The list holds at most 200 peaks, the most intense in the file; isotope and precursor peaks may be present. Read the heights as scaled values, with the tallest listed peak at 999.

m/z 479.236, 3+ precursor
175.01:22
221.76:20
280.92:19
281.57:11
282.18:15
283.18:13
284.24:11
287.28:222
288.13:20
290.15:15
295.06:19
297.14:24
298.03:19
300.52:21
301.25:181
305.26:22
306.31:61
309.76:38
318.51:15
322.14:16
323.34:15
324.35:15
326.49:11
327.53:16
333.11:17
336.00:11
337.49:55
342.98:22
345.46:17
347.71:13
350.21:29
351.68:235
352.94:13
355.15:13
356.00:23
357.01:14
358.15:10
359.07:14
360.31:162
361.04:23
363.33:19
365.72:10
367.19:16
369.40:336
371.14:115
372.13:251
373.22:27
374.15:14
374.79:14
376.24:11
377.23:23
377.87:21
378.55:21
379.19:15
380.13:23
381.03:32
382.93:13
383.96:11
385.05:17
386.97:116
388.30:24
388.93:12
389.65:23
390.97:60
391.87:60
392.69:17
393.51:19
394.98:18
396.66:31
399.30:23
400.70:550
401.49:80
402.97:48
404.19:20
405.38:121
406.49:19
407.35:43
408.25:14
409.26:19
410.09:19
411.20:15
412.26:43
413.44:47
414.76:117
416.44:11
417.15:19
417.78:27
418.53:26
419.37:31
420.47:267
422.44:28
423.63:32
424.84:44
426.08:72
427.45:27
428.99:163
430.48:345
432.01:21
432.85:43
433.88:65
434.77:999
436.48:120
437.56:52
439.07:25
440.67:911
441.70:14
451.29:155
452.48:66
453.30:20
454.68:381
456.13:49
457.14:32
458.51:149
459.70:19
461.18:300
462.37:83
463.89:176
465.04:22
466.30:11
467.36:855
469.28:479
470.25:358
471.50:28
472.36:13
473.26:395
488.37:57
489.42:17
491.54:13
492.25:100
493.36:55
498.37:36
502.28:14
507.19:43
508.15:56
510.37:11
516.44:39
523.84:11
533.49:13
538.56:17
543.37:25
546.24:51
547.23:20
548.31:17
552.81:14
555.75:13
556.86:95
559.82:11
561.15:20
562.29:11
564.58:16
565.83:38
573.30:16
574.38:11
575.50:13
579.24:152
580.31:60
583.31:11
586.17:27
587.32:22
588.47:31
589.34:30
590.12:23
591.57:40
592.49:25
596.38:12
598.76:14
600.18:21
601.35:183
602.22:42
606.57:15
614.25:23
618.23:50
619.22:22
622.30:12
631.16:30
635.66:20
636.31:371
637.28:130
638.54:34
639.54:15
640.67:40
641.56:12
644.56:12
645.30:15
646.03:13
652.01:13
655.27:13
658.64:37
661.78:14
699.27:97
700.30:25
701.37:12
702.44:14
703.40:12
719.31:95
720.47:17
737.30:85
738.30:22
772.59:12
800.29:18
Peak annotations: b7-H3PO4²⁺ at 467.36, y6 at 636.31, y7²⁺ at 369.40, b5-H2O²⁺ at 420.47, b3-H3PO4 at 601.35, b6-H2O²⁺ at 463.89, y7-H2O²⁺ at 360.31, y5 at 579.24, y6+i at 637.28, y3 at 405.38, y4 at 492.25, b3 at 699.27, b8-H2O²⁺ at 556.86, y7 at 737.30, y5+i at 580.31, b3-H3PO4+i at 602.22, b2 at 586.17, b3+i at 700.30, y7+i at 738.30, y3+i at 406.49
Hits:
- [+304.2071]-NS[+79.9663]LTGSSVMR, probability 0.99
Calculated monoisotopic mass: 1434.6863 Da
Bonds covered: 6 of 9
From protein: Unconventional myosin-VIIb (Myo7b, Q99MZ6)
Position in protein: 1033-1042
Observed mass: 1434.686 Da

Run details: The biological material was derived from Mus musculus. Experimental condition: strain: Collaborative Cross strains (mixed in multiplex); material: kidney; treatment: fasted 6 hours; extract: Fe-NTA phosphopeptide enrichment; multiplexed samples: male and female mice of 58 Collaborative Cross strains plus pooled reference. Digestion was done with trypsin. Note that fragmentation was by CID. Fragment tolerance: 0.5 m/z.